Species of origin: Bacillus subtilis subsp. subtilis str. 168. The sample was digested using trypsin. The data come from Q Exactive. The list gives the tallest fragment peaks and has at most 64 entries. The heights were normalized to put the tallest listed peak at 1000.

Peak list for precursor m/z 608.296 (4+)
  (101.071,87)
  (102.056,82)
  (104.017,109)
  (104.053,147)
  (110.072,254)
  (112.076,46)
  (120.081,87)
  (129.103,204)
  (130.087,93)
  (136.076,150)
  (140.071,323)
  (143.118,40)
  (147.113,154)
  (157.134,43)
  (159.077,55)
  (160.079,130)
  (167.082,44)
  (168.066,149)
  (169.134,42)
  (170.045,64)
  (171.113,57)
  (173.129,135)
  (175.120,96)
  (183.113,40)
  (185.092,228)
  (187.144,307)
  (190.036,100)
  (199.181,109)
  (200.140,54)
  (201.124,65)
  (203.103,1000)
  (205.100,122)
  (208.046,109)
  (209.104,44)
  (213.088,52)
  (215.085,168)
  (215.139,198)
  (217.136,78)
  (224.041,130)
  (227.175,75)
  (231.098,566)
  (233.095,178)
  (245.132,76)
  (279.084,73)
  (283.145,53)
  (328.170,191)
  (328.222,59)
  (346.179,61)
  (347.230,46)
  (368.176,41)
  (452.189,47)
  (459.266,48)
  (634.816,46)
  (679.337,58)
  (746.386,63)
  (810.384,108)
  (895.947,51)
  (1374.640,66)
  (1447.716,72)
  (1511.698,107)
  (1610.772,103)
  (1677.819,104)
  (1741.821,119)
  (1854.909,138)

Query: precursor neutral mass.
2429.155 Da, found by subtracting 1.00728 from the m/z and multiplying the difference by 4.

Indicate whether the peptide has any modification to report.
Yes. Modification(s): oxidation on M18.

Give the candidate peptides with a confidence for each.
TEMTLLMVHAQDHLMNAM[Oxidation]TVK, probable; or TEMTLLMVHAQDHLM[Oxidation]NAMTVK, unlikely
These differ only in where the modification sits.

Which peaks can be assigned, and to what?
y1 +K = 147.11, y3 +TV = 347.23, y6 +NAM[Oxidation] = 679.34, y7 +M = 810.38, y12 = 1374.64, y13 +H = 1511.70, y14 +V = 1610.77, y15 +M = 1741.82, y16 +L = 1854.91, b2 +TE = 231.10, y1-H2O = 129.10, y1-NH3 = 130.09, y7-CH4SO = 746.39, y13-CH4SO = 1447.72, y15-CH4SO = 1677.82, b2-H2O = 213.09, a2 = 203.10, internal-MTL-H2O = 328.17, internal-TLL = 328.22, internal-MTL = 346.18, internal-MVH = 368.18, internal-HAQD = 452.19, internal-MTLL = 459.27, immonium Q = 101.07, immonium E = 102.06, immonium M = 104.05, immonium H = 110.07